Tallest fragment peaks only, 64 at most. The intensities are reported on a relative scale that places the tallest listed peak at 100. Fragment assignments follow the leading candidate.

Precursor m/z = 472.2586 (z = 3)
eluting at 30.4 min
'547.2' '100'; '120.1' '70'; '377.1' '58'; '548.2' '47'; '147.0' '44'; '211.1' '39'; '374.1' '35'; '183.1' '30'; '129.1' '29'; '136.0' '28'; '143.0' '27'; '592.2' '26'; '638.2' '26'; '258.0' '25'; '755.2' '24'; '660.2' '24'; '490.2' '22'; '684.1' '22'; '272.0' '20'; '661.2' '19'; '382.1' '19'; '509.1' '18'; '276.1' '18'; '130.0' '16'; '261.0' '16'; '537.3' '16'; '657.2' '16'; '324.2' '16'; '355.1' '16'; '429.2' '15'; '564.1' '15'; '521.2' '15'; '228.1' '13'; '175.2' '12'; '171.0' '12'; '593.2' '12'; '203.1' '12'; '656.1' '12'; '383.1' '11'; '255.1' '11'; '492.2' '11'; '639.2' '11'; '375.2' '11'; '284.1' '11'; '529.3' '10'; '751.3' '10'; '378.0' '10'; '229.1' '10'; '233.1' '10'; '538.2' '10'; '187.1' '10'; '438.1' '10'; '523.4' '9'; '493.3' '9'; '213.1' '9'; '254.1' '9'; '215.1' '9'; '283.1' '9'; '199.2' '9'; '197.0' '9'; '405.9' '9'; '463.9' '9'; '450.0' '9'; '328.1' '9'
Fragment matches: 147.0 y1 +K; 276.1 y2 +E; 377.1 y3 +T; 490.2 y4 +L; 547.2 y5 +G; 521.2 y9++; 261.0 b2 +YP; 374.1 b3 +I; 755.2 b6 +YFA; 233.1 a2; 120.1 imm(F); 136.0 imm(Y); 375.2 b3 M+1; 378.0 y3 M+1; 548.2 y5 M+1
Suggested sequence: YPIYFALGLTEK - 0.99
Modified residues: none | Elemental formula: C70H103N13O18 | Calculated mass: 1413.7544 Da | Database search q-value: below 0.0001

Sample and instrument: The study covers Drosophila melanogaster and Homo sapiens. Experimental condition: strain: S2. Proteolysis was carried out with trypsin. The measurements were made on Orbitrap Fusion. The fragment scans are low resolution (about ±0.5 m/z).